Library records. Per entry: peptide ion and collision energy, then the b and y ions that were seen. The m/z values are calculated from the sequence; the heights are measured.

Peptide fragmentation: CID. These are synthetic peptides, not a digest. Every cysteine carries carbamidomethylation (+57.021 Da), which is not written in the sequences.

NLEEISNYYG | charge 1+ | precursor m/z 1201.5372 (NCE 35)
#1 486.219;6 (b4)
#2 599.304;11 (b5)
#3 603.241;2 (y5)
#4 686.336;6 (b6)
#5 716.325;3 (y6)
#6 800.378;6 (b7)
#7 845.368;3 (y7)
#8 963.442;100 (b8)
#9 974.410;2 (y8)
#10 1126.505;64 (b9)

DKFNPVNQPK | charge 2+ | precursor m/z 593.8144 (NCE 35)
#1 244.129;8 (b2)
#2 372.224;2 (y3)
#3 391.198;2 (b3)
#4 472.253;1 (y8^2+)
#5 486.267;9 (y4)
#6 505.241;57 (b4)
#7 536.301;18 (y9^2+)
#8 585.336;18 (y5)
#9 602.293;2 (b5)
#10 682.388;100 (y6)
#11 701.362;6 (b6)
#12 796.431;3 (y7)
#13 815.405;2 (b7)
#14 943.500;10 (y8)

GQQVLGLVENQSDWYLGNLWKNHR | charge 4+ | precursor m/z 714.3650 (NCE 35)
#1 314.146;7 (b3)
#2 413.214;15 (b4)
#3 496.262;4 (y11^3+)
#4 512.775;5 (y8^2+)
#5 526.298;24 (b5)
#6 563.615;4 (y13^3+)
#7 569.317;9 (y9^2+)
#8 583.320;11 (b6)
#9 606.301;4 (y14^3+)
#10 644.315;24 (y15^3+)
#11 650.849;20 (y10^2+)
#12 687.329;33 (y16^3+)
#13 696.404;44 (b7)
#14 720.352;5 (y17^3+)
#15 743.889;16 (y11^2+)
#16 758.047;22 (y18^3+)
#17 795.472;15 (b8)
#18 801.402;27 (y12^2+)
#19 814.749;27 (y20^3+)
#20 844.918;78 (y13^2+)
#21 847.771;42 (y21^3+)
#22 853.479;4 (y6)
#23 890.458;100 (y22^3+)
#24 908.948;22 (y14^2+)
#25 924.515;5 (b9)
#26 965.969;51 (y15^2+)
#27 1030.490;44 (y16^2+)
#28 1080.025;5 (y17^2+)
#29 1165.077;4 (y19^2+)
#30 1166.616;2 (b11)
#31 1221.619;4 (y20^2+)

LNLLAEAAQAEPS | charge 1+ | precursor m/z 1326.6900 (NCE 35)
#1 654.382;2 (b6)
#2 725.419;3 (b7)
#3 796.456;5 (b8)
#4 924.515;14 (b9)
#5 995.552;28 (b10)
#6 1124.595;100 (b11)
#7 1221.647;3 (b12)

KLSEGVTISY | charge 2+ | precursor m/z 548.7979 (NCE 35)
#1 182.081;25 (y1)
#2 242.186;2 (b2)
#3 269.113;77 (y2)
#4 329.218;2 (b3)
#5 382.197;7 (y3)
#6 414.745;2 (b8^2+)
#7 458.261;21 (b4)
#8 483.245;46 (y4)
#9 515.282;1 (b5)
#10 582.313;1 (y5)
#11 614.351;70 (b6)
#12 639.335;4 (y6)
#13 715.398;15 (b7)
#14 768.377;3 (y7)
#15 828.483;100 (b8)
#16 855.409;4 (y8)
#17 915.515;52 (b9)

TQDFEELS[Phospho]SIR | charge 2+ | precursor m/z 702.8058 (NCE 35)
#1 230.114;33 (b2)
#2 288.203;12 (y2)
#3 328.162;14 (y5^2+)
#4 345.140;43 (b3)
#5 375.235;25 (y3)
#6 392.684;7 (y6^2+)
#7 457.205;23 (y7^2+)
#8 492.209;20 (b4)
#9 530.739;11 (y8^2+)
#10 542.233;72 (y4)
#11 588.253;18 (y9^2+)
#12 621.251;31 (b5)
#13 652.282;21 (y10^2+)
#14 655.317;43 (y5)
#15 750.294;19 (b6)
#16 784.360;18 (y6)
#17 863.378;23 (b7)
#18 913.403;34 (y7)
#19 1030.376;4 (b8)
#20 1060.471;42 (y8)
#21 1117.409;2 (b9)
#22 1175.498;100 (y9)
#23 1230.493;4 (b10)

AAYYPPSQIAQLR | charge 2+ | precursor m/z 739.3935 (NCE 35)
#1 288.203;1 (y2)
#2 306.145;14 (b3)
#3 416.262;2 (y3)
#4 456.767;1 (y8^2+)
#5 469.208;15 (b4)
#6 487.299;4 (y4)
#7 505.293;100 (y9^2+)
#8 566.261;4 (b5)
#9 586.825;22 (y10^2+)
#10 600.383;3 (y5)
#11 668.356;6 (y11^2+)
#12 703.875;1 (y12^2+)
#13 728.441;3 (y6)
#14 815.473;1 (y7)
#15 878.404;2 (b8)
#16 912.526;9 (y8)
#17 991.488;3 (b9)
#18 1009.579;95 (y9)
#19 1062.526;2 (b10)
#20 1172.642;3 (y10)
#21 1190.584;2 (b11)
#22 1303.668;2 (b12)

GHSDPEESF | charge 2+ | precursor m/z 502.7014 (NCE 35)
#1 166.086;34 (y1)
#2 195.088;1 (b2)
#3 253.118;64 (y2)
#4 376.646;4 (b7^2+)
#5 382.161;10 (y3)
#6 397.147;12 (b4)
#7 420.162;57 (b8^2+)
#8 474.191;3 (y8^2+)
#9 494.199;64 (b5)
#10 608.256;8 (y5)
#11 623.242;16 (b6)
#12 723.283;1 (y6)
#13 752.285;100 (b7)
#14 839.317;61 (b8)

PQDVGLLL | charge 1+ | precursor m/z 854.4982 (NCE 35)
#1 341.146;55 (b3)
#2 358.270;4 (y3)
#3 440.214;29 (b4)
#4 497.235;5 (b5)
#5 514.360;5 (y5)
#6 610.320;57 (b6)
#7 629.387;8 (y6)
#8 723.404;100 (b7)

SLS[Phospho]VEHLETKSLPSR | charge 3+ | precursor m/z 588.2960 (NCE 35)
#1 175.119;2 (y1)
#2 180.106;1 (y3^2+)
#3 201.123;16 (b2)
#4 262.151;3 (y2)
#5 280.164;1 (y5^2+)
#6 344.211;8 (y6^2+)
#7 359.204;47 (y3)
#8 367.149;2 (b6^2+)
#9 368.122;3 (b3)
#10 394.735;91 (y7^2+)
#11 423.691;2 (b7^2+)
#12 459.256;11 (y8^2+)
#13 467.190;3 (b4)
#14 472.288;19 (y4)
#15 488.213;7 (b8^2+)
#16 515.798;24 (y9^2+)
#17 538.737;70 (b9^2+)
#18 559.320;100 (y5)
#19 596.233;2 (b5)
#20 602.784;4 (b10^2+)
#21 646.300;5 (b11^2+)
#22 648.849;38 (y11^2+)
#23 687.415;7 (y6)
#24 698.383;97 (y12^2+)
#25 702.842;11 (b12^2+)
#26 733.292;76 (b6)
#27 751.369;1 (b13^2+)
#28 781.882;60 (y13^2+)
#29 788.462;12 (y7)
#30 794.885;3 (b14^2+)
#31 838.424;1 (y14^2+)
#32 846.376;5 (b7)
#33 917.505;10 (y8)
#34 975.418;20 (b8)
#35 1030.589;4 (y9)
#36 1076.466;2 (b9)
#37 1204.561;1 (b10)

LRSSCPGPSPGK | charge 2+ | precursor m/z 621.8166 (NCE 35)
#1 204.134;6 (y2)
#2 270.192;4 (b2)
#3 301.187;62 (y3)
#4 357.224;2 (b3)
#5 379.684;3 (b7^2+)
#6 388.219;5 (y4)
#7 444.257;6 (b4)
#8 471.727;3 (b9^2+)
#9 485.272;9 (y5)
#10 520.253;1 (b10^2+)
#11 542.293;6 (y6)
#12 548.764;2 (b11^2+)
#13 565.275;5 (y11^2+)
#14 604.287;65 (b5)
#15 639.346;41 (y7)
#16 701.340;4 (b6)
#17 758.361;33 (b7)
#18 799.377;4 (y8)
#19 855.414;6 (b8)
#20 886.409;4 (y9)
#21 942.446;100 (b9)
#22 973.441;18 (y10)
#23 1096.520;11 (b11)

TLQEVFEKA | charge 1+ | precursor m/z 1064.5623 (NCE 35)
#1 343.198;8 (b3)
#2 347.193;8 (y3)
#3 472.240;33 (b4)
#4 494.261;50 (y4)
#5 571.309;54 (b5)
#6 593.329;42 (y5)
#7 718.377;54 (b6)
#8 722.372;17 (y6)
#9 847.420;100 (b7)
#10 850.430;25 (y7)
#11 963.515;4 (y8)
#12 975.515;100 (b8)